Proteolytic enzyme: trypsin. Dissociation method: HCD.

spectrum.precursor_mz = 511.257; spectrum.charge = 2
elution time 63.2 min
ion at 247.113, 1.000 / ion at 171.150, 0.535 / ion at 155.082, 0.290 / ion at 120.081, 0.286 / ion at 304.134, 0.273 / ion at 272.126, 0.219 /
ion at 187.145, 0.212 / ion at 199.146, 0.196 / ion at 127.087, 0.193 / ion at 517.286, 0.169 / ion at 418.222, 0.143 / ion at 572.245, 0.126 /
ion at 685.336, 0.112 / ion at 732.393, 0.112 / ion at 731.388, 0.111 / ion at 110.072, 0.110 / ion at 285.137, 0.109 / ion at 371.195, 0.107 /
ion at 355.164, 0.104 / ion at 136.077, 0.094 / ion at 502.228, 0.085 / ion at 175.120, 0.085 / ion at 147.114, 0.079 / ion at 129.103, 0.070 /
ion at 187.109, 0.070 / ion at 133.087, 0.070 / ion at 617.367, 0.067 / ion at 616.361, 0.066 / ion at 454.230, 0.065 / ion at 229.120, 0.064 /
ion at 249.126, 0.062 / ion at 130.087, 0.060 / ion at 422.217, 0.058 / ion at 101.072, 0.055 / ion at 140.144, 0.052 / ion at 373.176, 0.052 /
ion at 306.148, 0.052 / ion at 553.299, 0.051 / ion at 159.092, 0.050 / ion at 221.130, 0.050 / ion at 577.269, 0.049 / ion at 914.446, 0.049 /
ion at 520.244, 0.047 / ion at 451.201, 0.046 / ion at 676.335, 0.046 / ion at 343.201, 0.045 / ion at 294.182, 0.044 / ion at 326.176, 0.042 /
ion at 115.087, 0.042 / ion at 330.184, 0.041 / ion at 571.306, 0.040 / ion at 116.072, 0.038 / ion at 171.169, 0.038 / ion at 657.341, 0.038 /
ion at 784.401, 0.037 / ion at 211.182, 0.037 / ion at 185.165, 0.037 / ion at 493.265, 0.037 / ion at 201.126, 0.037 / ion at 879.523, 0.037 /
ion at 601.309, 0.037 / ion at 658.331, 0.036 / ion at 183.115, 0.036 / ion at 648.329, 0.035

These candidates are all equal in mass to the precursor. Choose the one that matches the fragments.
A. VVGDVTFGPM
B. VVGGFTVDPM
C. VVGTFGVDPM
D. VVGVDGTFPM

VVGDVTFGPM, listed as A. Ion matches (b and y): 6 for A, 2 for B, 2 for C and 2 for D.

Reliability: very high
Interpreted peaks:
ion	m/z
y2	247.11
a2	171.15
imm(F)	120.08
y3	304.13
internal-VGD	272.13
b2	199.15
b4	371.20
internal-GDVT	373.18
internal-TFG	306.15
b6-H2O	553.30
y4	451.20
a4	343.20
b6	571.31